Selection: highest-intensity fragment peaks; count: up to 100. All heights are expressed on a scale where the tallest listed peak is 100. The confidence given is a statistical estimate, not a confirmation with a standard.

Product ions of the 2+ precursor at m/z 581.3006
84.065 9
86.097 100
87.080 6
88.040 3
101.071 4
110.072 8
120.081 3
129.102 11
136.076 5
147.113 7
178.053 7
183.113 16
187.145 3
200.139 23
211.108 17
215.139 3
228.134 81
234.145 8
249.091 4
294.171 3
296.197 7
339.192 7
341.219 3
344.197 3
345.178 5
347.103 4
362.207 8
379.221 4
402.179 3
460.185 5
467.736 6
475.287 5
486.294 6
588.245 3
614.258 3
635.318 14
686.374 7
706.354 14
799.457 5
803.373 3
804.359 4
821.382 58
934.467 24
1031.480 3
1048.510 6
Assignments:
mz,ion
86.097,Imm-L/I
228.134,b2
821.382,y7
934.467,y8
200.139,a2
211.108,b2-NH3
635.318,y5
706.354,y6
129.102,y1-H2O
234.145,y2
362.207,y3
147.113,y1
467.736,y8²⁺
1048.510,y9
475.287,y4
460.185,internal-IN(deam)AC(cam)
345.178,y3-NH3
804.359,y7-NH3
101.071,Imm-Q
347.103,internal-N(deam)AC(cam)
803.373,y7-H2O
341.219,b3
1031.480,y9-NH3
402.179,internal-C(cam)LQ
344.197,y3-H2O
Suggested sequence: LNIN(deam)AC(cam)LQSK 0.99
Modifications: deamidation on N4 and carbamidomethylation on C6 | Chemical formula: C48H84N14O17S | Theoretical neutral mass: 1160.5860 Da | Precursor mass error: +0.6 ppm | Matched intensity: 79% | Backbone bonds with an ion: 9 of 9 | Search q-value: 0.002 | Neutral mass: 1160.587 Da

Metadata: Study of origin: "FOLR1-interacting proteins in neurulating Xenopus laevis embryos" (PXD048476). Species of origin: Xenopus laevis. Digestion enzyme: trypsin. Note that the instrument was Q Exactive.